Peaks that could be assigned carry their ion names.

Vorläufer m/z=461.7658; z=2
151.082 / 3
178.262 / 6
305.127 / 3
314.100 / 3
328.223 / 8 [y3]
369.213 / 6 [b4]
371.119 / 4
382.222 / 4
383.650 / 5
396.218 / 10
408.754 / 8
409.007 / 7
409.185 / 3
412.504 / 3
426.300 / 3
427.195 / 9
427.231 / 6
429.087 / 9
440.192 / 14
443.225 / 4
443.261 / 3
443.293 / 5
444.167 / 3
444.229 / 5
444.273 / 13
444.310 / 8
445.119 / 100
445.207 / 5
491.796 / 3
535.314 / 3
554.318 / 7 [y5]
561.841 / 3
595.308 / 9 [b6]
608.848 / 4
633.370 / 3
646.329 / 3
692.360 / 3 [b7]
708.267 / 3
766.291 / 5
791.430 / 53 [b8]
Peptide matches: {"SPLAPEPVL": 0.98}
Error: -0.1 ppm
Cleavages seen: 4 of 8
Protein: Bombesin receptor-activated protein C6orf89 (C6orf89, Q6UWU4)
Location: 83-91
Taxon: Homo sapiens
Neutral mass: 921.517 Da
Order not shown by the fragments: S1-A4, P5-E6

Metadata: Material from Homo sapiens was analysed. Recorded for this sample: material: brain tumor tissue; clinical group: medulloblastoma; extract: HLA class I immunoprecipitation (W6/32). Take into account that no protease digestion was applied to these peptides. Which instrument and fragmentation? Orbitrap Fusion Lumos and CID.